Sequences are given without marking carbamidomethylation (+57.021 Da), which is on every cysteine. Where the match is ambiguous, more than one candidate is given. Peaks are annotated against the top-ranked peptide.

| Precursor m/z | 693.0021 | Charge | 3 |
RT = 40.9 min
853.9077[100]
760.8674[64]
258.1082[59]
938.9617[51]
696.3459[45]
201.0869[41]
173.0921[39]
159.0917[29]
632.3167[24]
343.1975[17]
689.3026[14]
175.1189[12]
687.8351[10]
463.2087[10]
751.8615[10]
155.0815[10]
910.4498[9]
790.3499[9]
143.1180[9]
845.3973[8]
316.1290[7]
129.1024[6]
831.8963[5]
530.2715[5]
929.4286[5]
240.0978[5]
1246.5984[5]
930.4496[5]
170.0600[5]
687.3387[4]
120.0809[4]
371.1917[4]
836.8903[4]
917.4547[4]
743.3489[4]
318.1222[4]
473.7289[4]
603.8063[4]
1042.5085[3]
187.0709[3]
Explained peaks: 120.0809 [imm. F] | 159.0917 [imm. W] | 173.0921 [a2] | 175.1189 [y1] | 187.0709 [EG internal] | 201.0869 [b2] | 240.0978 [b3-H2O] | 258.1082 [b3] | 316.1290 [WE internal] | 318.1222 [y2-NH3] | 343.1975 [a4] | 371.1917 [b4] | 463.2087 [y3] | 473.7289 [y7++] | 530.2715 [y8++] | 603.8063 [y9++] | 632.3167 [y10++] | 687.8351 [y11-NH3++] | 689.3026 [y5] | 696.3459 [y11++] | 751.8615 [y12-H2O++] | 760.8674 [y12++] | 790.3499 [y6] | 845.3973 [y13-NH3++] | 853.9077 [y13++] | 910.4498 [y14++] | 929.4286 [y7-NH3] | 930.4496 [y15-NH3++] | 938.9617 [y15++] | 1042.5085 [y8-NH3] | 1246.5984 [y10-NH3]
Peptide: AEGLWEQGFLRTPEQCR [very strong]
Modifications: only the fixed ones
Molecular formula: C90H137N27O28S
Theoretical neutral mass: 2075.9847 Da
Explained intensity: 92%
Cleavages seen: 13 of 16
Order not fixed by the main ion series: A1-E2, P13-E14, Q15-C16

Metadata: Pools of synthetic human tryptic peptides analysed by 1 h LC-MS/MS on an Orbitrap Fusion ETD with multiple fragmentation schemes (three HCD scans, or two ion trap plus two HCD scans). Conditions of this sample: run type: standard. Fragmentation mode: HCD. No biological sample was used; the peptides were synthesised.